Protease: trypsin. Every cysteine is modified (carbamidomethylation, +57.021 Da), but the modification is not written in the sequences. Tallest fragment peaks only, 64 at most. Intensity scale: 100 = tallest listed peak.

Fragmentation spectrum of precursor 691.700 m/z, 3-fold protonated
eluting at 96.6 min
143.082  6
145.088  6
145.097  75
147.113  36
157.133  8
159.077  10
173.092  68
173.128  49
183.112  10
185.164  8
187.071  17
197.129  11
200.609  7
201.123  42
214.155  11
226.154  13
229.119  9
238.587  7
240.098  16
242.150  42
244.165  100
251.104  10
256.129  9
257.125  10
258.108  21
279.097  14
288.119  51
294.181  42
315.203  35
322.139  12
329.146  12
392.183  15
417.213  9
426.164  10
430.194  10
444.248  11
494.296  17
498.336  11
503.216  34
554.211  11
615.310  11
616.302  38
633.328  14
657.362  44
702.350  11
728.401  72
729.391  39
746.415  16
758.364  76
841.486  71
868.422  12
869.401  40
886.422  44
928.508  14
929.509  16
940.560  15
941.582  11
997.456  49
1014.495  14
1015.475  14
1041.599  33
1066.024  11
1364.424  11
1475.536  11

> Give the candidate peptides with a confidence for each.
QLYDLLLSIQQGEQEAPK
Confidence: confident

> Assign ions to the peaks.
147.113 is y1, 159.077 is GE-CO internal, 173.128 is LS-CO internal, 183.112 is LS-H2O internal, 187.071 is GE internal, 201.123 is LS internal, 214.155 is a2, 226.154 is y2-H2O, 229.119 is DL internal, 240.098 is EQ-H2O internal, 242.150 is b2, 244.165 is y2, 251.104 is YD-CO internal, 257.125 is QQ internal, 258.108 is EQ internal, 279.097 is YD internal, 315.203 is y3, 329.146 is QEA internal, 392.183 is LYD internal, 444.248 is y4, 503.216 is b4-NH3, 615.310 is b5-H2O, 616.302 is b5-NH3, 633.328 is b5, 728.401 is b6-H2O, 729.391 is b6-NH3, 746.415 is b6, 758.364 is y7, 841.486 is b7-H2O, 868.422 is y8-H2O, 869.401 is y8-NH3, 886.422 is y8, 928.508 is b8-H2O, 929.509 is b8-NH3, 997.456 is y9-NH3, 1014.495 is y9, 1041.599 is b9-H2O